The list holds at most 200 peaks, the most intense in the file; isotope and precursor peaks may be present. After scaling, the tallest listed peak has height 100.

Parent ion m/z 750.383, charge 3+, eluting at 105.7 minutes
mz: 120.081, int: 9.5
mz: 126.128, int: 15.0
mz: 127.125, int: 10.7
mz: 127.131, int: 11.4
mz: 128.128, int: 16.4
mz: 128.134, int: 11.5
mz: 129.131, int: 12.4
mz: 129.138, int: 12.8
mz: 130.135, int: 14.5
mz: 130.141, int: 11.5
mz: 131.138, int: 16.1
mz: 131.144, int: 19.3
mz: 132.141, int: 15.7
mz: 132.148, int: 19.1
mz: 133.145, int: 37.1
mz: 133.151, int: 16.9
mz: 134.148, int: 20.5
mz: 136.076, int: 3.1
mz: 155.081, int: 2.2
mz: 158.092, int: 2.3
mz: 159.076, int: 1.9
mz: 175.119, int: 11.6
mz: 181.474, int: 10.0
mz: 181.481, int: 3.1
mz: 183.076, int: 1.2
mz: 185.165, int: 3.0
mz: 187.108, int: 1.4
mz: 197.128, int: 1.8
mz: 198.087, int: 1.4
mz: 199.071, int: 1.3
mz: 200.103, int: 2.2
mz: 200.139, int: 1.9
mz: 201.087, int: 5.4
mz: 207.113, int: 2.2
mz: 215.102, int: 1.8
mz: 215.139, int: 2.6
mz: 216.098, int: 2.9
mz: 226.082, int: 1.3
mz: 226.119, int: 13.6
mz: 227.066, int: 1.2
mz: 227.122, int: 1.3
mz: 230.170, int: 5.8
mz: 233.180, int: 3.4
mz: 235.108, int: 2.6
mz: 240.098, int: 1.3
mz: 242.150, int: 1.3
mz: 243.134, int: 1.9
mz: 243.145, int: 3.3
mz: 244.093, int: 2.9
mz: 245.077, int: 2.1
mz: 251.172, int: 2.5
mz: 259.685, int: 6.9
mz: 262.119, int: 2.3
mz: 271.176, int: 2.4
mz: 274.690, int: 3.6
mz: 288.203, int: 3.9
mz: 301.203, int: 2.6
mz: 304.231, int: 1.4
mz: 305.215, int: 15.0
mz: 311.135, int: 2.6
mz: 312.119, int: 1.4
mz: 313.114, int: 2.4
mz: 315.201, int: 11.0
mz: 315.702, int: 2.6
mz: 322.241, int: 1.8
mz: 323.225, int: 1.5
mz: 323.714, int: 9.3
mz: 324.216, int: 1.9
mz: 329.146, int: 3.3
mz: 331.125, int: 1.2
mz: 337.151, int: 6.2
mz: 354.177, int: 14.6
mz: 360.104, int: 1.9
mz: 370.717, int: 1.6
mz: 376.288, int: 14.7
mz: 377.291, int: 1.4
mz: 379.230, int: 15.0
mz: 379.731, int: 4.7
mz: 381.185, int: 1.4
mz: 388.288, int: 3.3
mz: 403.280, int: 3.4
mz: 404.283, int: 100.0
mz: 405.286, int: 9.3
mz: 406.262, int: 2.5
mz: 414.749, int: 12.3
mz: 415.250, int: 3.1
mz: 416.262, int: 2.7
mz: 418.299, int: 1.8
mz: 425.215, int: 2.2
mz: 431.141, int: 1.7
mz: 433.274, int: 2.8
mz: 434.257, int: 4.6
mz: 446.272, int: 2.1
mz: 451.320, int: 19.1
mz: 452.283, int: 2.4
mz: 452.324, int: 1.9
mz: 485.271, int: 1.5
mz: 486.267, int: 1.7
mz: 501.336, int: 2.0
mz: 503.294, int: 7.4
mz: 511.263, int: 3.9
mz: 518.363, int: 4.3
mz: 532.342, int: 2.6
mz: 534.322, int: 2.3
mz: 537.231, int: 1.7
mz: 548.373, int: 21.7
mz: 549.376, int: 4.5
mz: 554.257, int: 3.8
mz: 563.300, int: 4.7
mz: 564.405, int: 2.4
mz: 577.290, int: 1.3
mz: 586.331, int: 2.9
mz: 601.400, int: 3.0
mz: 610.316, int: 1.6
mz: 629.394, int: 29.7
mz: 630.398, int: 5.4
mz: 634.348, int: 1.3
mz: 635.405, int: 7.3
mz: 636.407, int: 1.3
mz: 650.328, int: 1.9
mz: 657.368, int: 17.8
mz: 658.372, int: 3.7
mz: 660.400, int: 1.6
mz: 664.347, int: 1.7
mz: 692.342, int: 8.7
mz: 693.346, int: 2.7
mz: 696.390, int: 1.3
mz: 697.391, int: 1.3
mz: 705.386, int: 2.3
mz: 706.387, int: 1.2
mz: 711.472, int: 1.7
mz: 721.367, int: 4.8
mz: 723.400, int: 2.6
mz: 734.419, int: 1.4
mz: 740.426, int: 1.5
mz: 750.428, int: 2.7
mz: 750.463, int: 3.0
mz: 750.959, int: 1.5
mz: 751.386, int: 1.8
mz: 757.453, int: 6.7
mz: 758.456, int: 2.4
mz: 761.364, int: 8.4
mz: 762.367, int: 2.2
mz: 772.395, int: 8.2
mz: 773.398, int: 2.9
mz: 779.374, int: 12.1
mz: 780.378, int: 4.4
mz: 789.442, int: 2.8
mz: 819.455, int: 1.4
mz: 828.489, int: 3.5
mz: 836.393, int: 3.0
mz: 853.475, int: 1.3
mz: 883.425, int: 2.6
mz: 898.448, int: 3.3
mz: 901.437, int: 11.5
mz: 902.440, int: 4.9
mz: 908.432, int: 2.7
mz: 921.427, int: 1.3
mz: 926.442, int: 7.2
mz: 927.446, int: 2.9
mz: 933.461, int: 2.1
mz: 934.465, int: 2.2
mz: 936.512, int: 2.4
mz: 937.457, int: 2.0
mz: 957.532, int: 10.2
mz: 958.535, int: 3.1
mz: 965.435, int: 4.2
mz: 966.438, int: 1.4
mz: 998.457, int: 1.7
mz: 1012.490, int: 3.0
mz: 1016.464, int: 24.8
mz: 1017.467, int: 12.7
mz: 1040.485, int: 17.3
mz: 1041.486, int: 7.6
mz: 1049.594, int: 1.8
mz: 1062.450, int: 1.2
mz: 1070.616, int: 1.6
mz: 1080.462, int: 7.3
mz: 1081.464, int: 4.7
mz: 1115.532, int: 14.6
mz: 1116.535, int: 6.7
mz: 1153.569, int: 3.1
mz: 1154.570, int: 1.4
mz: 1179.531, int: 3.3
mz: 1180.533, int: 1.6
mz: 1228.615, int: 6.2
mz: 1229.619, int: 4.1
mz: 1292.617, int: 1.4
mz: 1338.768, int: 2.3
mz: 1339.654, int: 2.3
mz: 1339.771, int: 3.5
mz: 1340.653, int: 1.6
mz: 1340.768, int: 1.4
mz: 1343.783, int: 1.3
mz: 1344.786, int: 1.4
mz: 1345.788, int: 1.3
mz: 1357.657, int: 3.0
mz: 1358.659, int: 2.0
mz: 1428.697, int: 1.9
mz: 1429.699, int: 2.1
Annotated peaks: [(175.119, "y1+"), (288.203, "y2+"), (416.262, "y3+"), (503.294, "y4+"), (650.328, "y5+"), (721.367, "y6+"), (836.393, "y7+"), (965.435, "y8+"), (1080.462, "y9+"), (1179.531, "y10+"), (1292.617, "y11+"), (404.283, "b1+"), (501.336, "b2+"), (629.394, "b3+"), (757.453, "b4+"), (828.489, "b5+"), (957.532, "b6+"), (1070.616, "b7+"), (158.092, "y1-NH3+"), (271.176, "y2-NH3+"), (486.267, "y4-NH3+"), (243.145, "y4-H2O++"), (586.331, "y5-CH4SO+"), (657.368, "y6-CH4SO+"), (772.395, "y7-CH4SO+"), (901.437, "y8-CH4SO+"), (1016.464, "y9-CH4SO+"), (1062.450, "y9-H2O+"), (1115.532, "y10-CH4SO+"), (1228.615, "y11-CH4SO+"), (1357.657, "y12-CH4SO+"), (1428.697, "y13-CH4SO+"), (740.426, "b4-NH3+"), (376.288, "a1+"), (601.400, "a3+"), (311.135, "int QAE-H2O"), (329.146, "int QAE"), (354.177, "int PQQ"), (360.104, "int DED"), (425.215, "int PQQA"), (431.141, "int DEDA"), (554.257, "int PQQAE"), (305.215, "cleaved tag"), (126.128, "reporter"), (127.125, "reporter"), (127.131, "reporter"), (128.128, "reporter"), (128.134, "reporter"), (129.131, "reporter"), (129.138, "reporter"), (130.135, "reporter"), (130.141, "reporter"), (131.138, "reporter"), (131.144, "reporter"), (132.141, "reporter"), (132.148, "reporter"), (133.145, "reporter"), (133.151, "reporter"), (134.148, "reporter"), (377.291, "a1+ isotope"), (405.286, "b1+ isotope"), (630.398, "b3+ isotope"), (658.372, "y6-CH4SO+ isotope"), (758.456, "b4+ isotope"), (773.398, "y7-CH4SO+ isotope"), (902.440, "y8-CH4SO+ isotope"), (958.535, "b6+ isotope"), (966.438, "y8+ isotope"), (1017.467, "y9-CH4SO+ isotope"), (1081.464, "y9+ isotope"), (1116.535, "y10-CH4SO+ isotope"), (1180.533, "y10+ isotope"), (1229.619, "y11-CH4SO+ isotope"), (1358.659, "y12-CH4SO+ isotope"), (1429.699, "y13-CH4SO+ isotope")]
Assignment: (tmtpro)-VPQQAELVDEDAM(ox)SQIR
ID confidence: 99%
Modifications: a TMTpro tag on the N-terminus and oxidation on M13
Formula: C88[13C]7H158N24[15N]2O34S
Theoretical neutral mass: 2248.1330 Da
Explained intensity: 61%
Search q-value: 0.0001
Source protein: Katanin p80 WD40 repeat-containing subunit B1 (Katnb1, Q8BG40)
Location: 479-495
Taxon: Mus musculus
Order not fixed by the main ion series: none

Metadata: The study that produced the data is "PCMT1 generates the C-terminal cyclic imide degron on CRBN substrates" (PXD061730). Organisms in this study: Homo sapiens and Mus musculus. Experimental condition: run type: fraction series; material: hippocampus; tmt channels: wild type and Crbn knockout mice (4 each); fraction: 14. Proteolytic enzyme: trypsin. MS instrument: Orbitrap Eclipse | fragmentation: HCD.